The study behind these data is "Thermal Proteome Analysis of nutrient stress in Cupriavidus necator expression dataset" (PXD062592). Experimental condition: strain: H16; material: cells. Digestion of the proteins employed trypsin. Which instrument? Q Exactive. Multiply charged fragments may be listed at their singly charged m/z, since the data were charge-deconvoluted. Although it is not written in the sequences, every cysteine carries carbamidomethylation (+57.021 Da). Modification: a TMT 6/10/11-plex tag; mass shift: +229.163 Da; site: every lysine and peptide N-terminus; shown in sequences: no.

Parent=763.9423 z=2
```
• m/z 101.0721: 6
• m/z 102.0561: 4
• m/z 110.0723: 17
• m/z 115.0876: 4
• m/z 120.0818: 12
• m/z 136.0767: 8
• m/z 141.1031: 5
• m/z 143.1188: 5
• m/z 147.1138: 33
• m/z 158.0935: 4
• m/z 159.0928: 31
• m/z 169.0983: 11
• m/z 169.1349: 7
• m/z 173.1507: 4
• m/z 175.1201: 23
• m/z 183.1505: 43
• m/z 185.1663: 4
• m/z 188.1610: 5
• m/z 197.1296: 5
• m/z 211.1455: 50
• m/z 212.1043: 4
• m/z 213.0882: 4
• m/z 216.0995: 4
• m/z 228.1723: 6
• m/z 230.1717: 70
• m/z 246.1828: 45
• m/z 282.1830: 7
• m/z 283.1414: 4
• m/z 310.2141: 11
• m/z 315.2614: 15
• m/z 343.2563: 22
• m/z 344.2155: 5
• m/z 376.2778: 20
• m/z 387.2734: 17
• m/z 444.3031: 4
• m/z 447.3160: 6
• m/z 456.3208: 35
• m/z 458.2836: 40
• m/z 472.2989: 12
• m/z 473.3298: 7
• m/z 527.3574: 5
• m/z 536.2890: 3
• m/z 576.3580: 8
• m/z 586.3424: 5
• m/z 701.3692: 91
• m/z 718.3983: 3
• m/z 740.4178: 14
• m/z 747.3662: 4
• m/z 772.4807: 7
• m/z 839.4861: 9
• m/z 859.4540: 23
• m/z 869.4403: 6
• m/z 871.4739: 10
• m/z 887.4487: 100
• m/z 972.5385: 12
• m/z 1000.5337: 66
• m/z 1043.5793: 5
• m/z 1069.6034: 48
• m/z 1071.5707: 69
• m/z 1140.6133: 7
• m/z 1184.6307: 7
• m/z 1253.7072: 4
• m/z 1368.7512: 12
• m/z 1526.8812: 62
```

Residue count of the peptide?
A total of 12 residues.

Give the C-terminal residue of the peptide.
That is arginine (R).

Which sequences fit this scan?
{"IDPNAVVSDLVR": "99%"}

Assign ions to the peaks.
y1-NH3 158.0935
y1 175.1201
intact tag 230.1717
a1 315.2614
b1 343.2563
y3 387.2734
b2 458.2836
b5 740.4178
b6 839.4861
y10 1069.6034
b9 1140.6133
y11 1184.6307
b10 1253.7072
prec 1526.8812

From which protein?
Uncharacterized protein (E6A55_29470, A0AAE5ZJM4), residues 332 to 343 (shared; other genes: 1).

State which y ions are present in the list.
y1, y3, y10 and y11.

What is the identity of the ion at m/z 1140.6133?
The peak at m/z 1140.6133 comes from b9, that is, the first 9 residues (IDPNAVVSD), charge 1+.

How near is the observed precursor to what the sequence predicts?
Calculated m/z: 763.9406; error: +2.2 ppm.